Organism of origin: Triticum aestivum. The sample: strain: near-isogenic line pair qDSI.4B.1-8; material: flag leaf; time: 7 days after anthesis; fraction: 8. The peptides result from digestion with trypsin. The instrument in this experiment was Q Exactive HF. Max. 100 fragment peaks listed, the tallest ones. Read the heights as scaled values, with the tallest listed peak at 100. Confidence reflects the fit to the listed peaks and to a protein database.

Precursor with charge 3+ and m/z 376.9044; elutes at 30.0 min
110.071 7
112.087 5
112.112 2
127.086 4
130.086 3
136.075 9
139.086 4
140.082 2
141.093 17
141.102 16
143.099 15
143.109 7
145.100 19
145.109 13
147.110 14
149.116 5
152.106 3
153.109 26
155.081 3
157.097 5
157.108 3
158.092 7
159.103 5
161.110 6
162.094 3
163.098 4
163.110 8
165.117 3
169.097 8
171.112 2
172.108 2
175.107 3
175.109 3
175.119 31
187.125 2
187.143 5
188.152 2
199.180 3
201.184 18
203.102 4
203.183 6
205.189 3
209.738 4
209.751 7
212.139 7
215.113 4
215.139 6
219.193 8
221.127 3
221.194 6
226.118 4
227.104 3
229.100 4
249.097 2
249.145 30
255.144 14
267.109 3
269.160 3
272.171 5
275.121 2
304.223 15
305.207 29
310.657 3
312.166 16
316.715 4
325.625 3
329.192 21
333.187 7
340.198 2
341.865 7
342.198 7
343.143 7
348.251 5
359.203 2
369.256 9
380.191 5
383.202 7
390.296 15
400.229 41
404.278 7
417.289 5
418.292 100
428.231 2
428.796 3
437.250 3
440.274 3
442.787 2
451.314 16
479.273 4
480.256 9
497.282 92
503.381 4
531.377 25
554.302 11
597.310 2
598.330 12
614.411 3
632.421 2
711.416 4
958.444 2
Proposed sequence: (itraq8)-IITPAGPR [0.70] or (itraq8)-LLTPQPR [0.25]
The fragments do not clearly separate these candidates.
Measured neutral mass: 1127.691 Da
Peak labels under the best match: 112.087 -> R-17 immonium, 127.086 -> GP-28 internal, 141.102 -> PA-28 internal, 155.081 -> GP internal, 157.108 -> y1-18, 158.092 -> y1-17, 169.097 -> PA internal, 175.119 -> y1, 187.143 -> IT-28 internal, 215.139 -> IT internal, 226.118 -> PAG internal, 249.145 -> y5^2, 255.144 -> y2-17, 272.171 -> y2, 312.166 -> y3-17, 329.192 -> y3, 383.202 -> y4-17, 390.296 -> a1, 400.229 -> y4, 418.292 -> b1, 480.256 -> y5-17, 497.282 -> y5, 503.381 -> a2, 531.377 -> b2, 598.330 -> y6, 614.411 -> b3-18, 632.421 -> b3, 711.416 -> y7